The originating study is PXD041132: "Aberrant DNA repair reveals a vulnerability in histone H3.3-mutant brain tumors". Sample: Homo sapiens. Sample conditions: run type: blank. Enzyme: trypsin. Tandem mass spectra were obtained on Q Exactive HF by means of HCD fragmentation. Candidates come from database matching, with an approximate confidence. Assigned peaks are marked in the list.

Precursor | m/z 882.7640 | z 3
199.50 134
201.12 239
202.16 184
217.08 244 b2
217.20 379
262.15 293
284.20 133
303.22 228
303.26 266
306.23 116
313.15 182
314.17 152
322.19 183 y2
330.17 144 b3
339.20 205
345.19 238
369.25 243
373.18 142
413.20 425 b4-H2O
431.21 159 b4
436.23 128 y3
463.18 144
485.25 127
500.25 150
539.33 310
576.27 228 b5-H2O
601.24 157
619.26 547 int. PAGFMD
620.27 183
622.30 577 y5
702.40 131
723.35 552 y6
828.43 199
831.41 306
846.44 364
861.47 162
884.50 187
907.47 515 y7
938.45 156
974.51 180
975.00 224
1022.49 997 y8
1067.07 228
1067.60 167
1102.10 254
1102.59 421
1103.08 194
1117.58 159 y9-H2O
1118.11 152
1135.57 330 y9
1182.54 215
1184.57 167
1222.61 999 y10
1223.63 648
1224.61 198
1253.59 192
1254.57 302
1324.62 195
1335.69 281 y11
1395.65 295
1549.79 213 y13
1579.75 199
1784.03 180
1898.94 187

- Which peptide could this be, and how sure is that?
  * TDITYPAGFMDVISIDK(prop)TGENFR: very likely

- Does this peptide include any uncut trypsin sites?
  It has none.

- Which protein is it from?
  Small ribosomal subunit protein eS4, X isoform (RPS4X, P62701), residues 78 to 100.